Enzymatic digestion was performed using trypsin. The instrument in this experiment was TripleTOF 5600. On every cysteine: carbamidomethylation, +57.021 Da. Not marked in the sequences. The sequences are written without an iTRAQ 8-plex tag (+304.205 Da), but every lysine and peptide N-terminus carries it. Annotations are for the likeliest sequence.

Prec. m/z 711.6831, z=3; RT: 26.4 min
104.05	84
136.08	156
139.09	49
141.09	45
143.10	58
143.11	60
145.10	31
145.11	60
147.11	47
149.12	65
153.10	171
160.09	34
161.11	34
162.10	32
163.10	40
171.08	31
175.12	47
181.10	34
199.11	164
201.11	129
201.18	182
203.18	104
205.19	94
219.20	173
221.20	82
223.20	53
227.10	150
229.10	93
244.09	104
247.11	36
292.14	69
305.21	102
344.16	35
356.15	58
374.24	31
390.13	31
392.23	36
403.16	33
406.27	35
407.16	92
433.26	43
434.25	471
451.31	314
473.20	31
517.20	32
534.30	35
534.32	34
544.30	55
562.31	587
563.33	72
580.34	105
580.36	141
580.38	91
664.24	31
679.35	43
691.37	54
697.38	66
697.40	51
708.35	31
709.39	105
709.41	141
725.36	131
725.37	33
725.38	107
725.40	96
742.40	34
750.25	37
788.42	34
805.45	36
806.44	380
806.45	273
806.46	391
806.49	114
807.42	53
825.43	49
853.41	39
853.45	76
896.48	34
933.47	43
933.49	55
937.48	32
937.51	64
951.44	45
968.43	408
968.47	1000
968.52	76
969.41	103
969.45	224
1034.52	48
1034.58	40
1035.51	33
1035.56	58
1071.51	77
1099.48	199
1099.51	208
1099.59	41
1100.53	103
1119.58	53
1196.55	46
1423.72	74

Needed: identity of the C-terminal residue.
K = lysine.

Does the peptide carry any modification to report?
The answer is no.

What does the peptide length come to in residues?
Its length is 12 residues.

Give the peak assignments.
  451.31 y1 +K
  580.36 y2 +E
  709.41 y3 +E
  806.45 y4 +P
  937.51 y5 +M
  434.25 b1 +E
  562.31 b2 +Q
  725.38 b3 +Y
  853.45 b4 +Q
  968.47 b5 +D
  1099.51 b6 +M
  1196.55 b7 +P
  563.33 y2-NH3
  544.30 b2-H2O
  708.35 b3-NH3
  951.44 b5-NH3
  534.32 a2
  697.38 a3
  1071.51 a6
  407.16 internal YQD
  104.05 imm(M)
  136.08 imm(Y)

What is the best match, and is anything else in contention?
1. EQYQDMPMPEEK, firm, 99%

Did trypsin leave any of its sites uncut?
No site was missed.

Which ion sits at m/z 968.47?
That's b5 at m/z 968.47, in other words the first 5 residues (EQYQD), charge 1+.